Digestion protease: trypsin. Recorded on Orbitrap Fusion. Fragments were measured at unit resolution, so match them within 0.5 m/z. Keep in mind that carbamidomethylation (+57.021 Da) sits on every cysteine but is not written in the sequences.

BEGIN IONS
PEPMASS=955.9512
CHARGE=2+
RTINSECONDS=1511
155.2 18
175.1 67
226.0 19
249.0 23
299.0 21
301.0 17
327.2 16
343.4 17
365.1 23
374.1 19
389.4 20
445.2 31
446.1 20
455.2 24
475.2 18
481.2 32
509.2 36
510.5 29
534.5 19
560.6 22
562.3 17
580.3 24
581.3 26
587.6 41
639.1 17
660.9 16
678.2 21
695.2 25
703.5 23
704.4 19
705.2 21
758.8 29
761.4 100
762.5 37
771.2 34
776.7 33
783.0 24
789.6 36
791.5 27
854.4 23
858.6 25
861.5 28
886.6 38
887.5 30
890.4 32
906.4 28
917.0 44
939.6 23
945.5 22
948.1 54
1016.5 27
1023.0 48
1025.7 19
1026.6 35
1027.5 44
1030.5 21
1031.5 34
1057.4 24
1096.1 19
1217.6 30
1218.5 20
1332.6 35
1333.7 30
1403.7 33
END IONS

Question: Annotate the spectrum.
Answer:
y8	761.4
y1	175.1
y8 13C	762.5
b5	509.2
a5	481.2
y4	445.2
b7	695.2
b6	580.3
b7-NH3	678.2
y11	1030.5
b3-H2O	226.0
y3	374.1
b6-H2O	562.3

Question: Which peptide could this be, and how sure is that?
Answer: GSVQHADADAVVGGSDAQAR 99%

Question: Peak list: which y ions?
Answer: y1, y3, y4, y8 and y11.

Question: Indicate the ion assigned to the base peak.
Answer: m/z 761.4 corresponds to y8, i.e. the last 8 residues (GGSDAQAR), charge 1+.